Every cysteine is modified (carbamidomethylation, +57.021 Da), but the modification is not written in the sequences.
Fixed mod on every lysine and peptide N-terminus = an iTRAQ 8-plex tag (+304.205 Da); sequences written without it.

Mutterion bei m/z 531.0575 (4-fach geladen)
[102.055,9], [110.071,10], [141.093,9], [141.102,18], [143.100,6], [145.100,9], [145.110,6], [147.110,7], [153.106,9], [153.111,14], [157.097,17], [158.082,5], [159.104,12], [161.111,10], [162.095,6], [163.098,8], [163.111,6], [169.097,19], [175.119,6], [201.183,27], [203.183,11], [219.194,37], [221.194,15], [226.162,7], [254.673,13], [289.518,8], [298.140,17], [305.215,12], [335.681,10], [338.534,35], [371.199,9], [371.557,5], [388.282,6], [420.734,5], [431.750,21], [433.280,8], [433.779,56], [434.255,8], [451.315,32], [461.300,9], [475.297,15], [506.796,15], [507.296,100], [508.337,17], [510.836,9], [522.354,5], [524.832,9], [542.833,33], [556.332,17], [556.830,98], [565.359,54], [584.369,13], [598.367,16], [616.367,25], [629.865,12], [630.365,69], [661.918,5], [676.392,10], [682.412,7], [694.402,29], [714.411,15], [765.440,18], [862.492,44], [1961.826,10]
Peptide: EKM(+15.99)VFPAEGGK (confidence 0.99)
PTMs: oxidation on M3 | Elemental formula: C74[13C]21H157N22[15N]3O26S | Calculated mass: 2120.2068 Da | Precursor error: -2.8 ppm | Intensity explained: 56% | Bond coverage: 10 of 10
Labelled peaks:
[102.055,9] [imm E], [110.071,10] [n/a], [141.093,9] [n/a], [141.102,18] [int(PA-CO)], [143.100,6] [n/a], [145.100,9] [n/a], [145.110,6] [n/a], [147.110,7] [n/a], [153.106,9] [n/a], [153.111,14] [n/a], [157.097,17] [n/a], [158.082,5] [n/a], [159.104,12] [n/a], [161.111,10] [n/a], [162.095,6] [n/a], [163.098,8] [n/a], [163.111,6] [n/a], [169.097,19] [int(PA)], [175.119,6] [n/a], [201.183,27] [n/a], [203.183,11] [n/a], [219.194,37] [n/a], [221.194,15] [n/a], [226.162,7] [y1^2], [254.673,13] [y2^2], [289.518,8] [n/a], [298.140,17] [int(PAE)], [305.215,12] [whole tag], [335.681,10] [n/a], [338.534,35] [n/a], [371.199,9] [n/a], [371.557,5] [n/a], [388.282,6] [n/a], [420.734,5] [n/a], [431.750,21] [y6^2], [433.280,8] [n/a], [433.779,56] [b2^2], [434.255,8] [b1], [451.315,32] [y1], [461.300,9] [n/a], [475.297,15] [n/a], [506.796,15] [n/a], [507.296,100] [b3^2], [508.337,17] [y2], [510.836,9] [n/a], [522.354,5] [n/a], [524.832,9] [n/a], [542.833,33] [n/a], [556.332,17] [n/a], [556.830,98] [b4^2], [565.359,54] [y3], [584.369,13] [n/a], [598.367,16] [n/a], [616.367,25] [n/a], [629.865,12] [n/a], [630.365,69] [b5^2], [661.918,5] [n/a], [676.392,10] [y4-H2O], [682.412,7] [n/a], [694.402,29] [y4], [714.411,15] [b7^2], [765.440,18] [y5], [862.492,44] [y6], [1961.826,10] [n/a]

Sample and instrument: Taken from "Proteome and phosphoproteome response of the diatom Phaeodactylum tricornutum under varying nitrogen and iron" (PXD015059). Biological source: Phaeodactylum tricornutum. Conditions of this sample: material: cells; fraction: fraction 2. For these measurements the instrument was LTQ Orbitrap Velos.